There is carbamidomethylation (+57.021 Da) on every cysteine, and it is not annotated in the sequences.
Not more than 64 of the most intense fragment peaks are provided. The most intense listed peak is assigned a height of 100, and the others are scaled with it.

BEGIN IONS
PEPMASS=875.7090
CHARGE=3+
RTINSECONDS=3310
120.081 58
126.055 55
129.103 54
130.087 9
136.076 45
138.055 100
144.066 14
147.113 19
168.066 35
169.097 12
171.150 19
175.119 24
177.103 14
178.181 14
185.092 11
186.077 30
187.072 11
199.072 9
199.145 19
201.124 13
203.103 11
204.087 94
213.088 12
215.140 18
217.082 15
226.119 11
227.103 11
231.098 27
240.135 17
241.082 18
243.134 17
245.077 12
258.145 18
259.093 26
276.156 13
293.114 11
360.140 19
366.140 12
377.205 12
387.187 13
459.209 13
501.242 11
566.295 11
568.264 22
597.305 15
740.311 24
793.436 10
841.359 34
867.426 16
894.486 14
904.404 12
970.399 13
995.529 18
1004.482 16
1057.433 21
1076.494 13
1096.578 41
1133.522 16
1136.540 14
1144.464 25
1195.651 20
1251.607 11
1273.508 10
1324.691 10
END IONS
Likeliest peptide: IEKFEDEGAGFEESSETGDYEEK
Probability: 0.99
Formula: C112H161N25O48; Share of listed intensity explained: 32%; Bond coverage: 12 of 22; Measured neutral mass: 2624.105 Da; Order taken from the database: I1-E2, K3-G10, F11-E12, G18-D19
Assigned peaks:
y1	147.113
y2	276.156
y3++	203.103
y4	568.264
y6	740.311
y7	841.359
y8	970.399
y9	1057.433
y10	1144.464
y11	1273.508
b2	243.134
b10	1076.494
y1-H2O	129.103
y1-NH3	130.087
y2-H2O	258.145
y3-H2O	387.187
a2	215.140
imm. F	120.081
imm. Y	136.076

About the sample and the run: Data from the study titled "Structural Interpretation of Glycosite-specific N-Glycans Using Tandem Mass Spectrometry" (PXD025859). The sample: organism: Mus musculus; material: brain; treatment: sialidase. The enzyme used for digestion was trypsin. Instrument and fragmentation method: Orbitrap Fusion Lumos, HCD.